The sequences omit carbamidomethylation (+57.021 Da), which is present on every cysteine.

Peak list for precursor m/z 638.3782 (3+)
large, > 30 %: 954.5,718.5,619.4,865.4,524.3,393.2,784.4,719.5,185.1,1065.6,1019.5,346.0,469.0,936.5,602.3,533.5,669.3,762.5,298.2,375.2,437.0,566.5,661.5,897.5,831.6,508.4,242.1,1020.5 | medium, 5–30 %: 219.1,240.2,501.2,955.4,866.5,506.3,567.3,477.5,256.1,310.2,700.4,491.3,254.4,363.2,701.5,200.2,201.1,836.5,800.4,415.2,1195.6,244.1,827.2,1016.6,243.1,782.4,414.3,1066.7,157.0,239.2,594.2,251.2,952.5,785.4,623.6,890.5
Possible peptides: {"K(+8)IIQQVLQGLDYLHTK(+8)": 0.99}
Modifications: a heavy SILAC label on K1 and a heavy SILAC label on K16; Chemical formula: C75[13C]12H145N19[15N]4O24; Monoisotopic mass: 1912.1117 Da; Bonds covered: 12 of 15; Taxon: Homo sapiens; Residues the ladder does not order: K1-I3, T15-K16
Ions assigned: 239.2 (y2-17) | 256.1 (y2) | 310.2 (b5^2+) | 363.2 (b3) | 393.2 (y3) | 491.3 (b4) | 506.3 (y4) | 602.3 (b5-17) | 619.4 (b5) | 669.3 (y5) | 700.4 (b6-18) | 718.5 (b6) | 784.4 (y6) | 785.4 (y6 13C) | 831.6 (b7) | 897.5 (y7) | 954.5 (y8) | 955.4 (y8 13C) | 1016.6 (b9) | 1195.6 (y10)

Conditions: Species of origin: Homo sapiens. Mass spectrometer: Orbitrap Fusion. Low-resolution MS/MS; allow 0.5 m/z on fragment masses.